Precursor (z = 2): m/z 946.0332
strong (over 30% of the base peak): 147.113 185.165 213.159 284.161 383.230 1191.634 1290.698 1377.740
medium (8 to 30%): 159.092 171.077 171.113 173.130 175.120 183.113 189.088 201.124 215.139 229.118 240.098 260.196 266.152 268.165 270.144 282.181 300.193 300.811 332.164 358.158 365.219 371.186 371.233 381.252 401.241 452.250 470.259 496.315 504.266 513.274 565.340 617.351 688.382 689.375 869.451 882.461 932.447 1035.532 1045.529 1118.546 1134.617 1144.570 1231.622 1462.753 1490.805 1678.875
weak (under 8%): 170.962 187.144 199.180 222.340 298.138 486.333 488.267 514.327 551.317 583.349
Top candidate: VISTLSVGVD(-h2o)HLALDEIK, 85%; else something unlisted, 15%
Modifications: dehydration on D10; Molecular formula: C85H143N21O27; Error: +3.0 ppm; Cleavages seen: 13 of 17; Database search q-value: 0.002
Ions assigned:
| m/z | ion |
|---|---|
| 147.113 | y1 |
| 171.077 | ST-18 internal |
| 173.130 | IS-28 internal |
| 183.113 | IS-18 internal |
| 185.165 | a2 |
| 187.144 | TL-28 internal |
| 189.088 | ST internal |
| 201.124 | IS internal |
| 213.159 | b2 |
| 215.139 | TL internal |
| 229.118 | LD internal |
| 260.196 | y2 |
| 282.181 | b3-18 |
| 300.193 | b3 |
| 358.158 | LDE internal |
| 371.233 | y3-18 |
| 383.230 | b4-18 |
| 401.241 | b4 |
| 496.315 | b5-18 |
| 504.266 | y4 |
| 514.327 | b5 |
| 583.349 | b6-18 |
| 617.351 | y5 |
| 688.382 | y6 |
| 689.375 | y13(2+) |
| 1035.532 | y9 |
| 1134.617 | y10 |
| 1191.634 | y11 |
| 1290.698 | y12 |
| 1377.740 | y13 |
| 1490.805 | y14 |
| 1678.875 | y16 |

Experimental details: The sample originates from Rattus norvegicus. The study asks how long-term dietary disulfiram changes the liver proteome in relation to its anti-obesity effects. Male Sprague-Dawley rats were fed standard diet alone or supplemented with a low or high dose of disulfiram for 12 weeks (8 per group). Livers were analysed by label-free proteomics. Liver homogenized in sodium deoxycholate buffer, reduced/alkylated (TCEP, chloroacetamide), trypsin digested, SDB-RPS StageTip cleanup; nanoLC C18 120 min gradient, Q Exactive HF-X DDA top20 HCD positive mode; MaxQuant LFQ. Sample details: strain: Sprague-Dawley; material: liver; treatment: disulfiram; dose: 100 mg/kg body weight; medium: standard diet; time: 12 weeks. The digestion used trypsin. Which fragmentation method? HCD.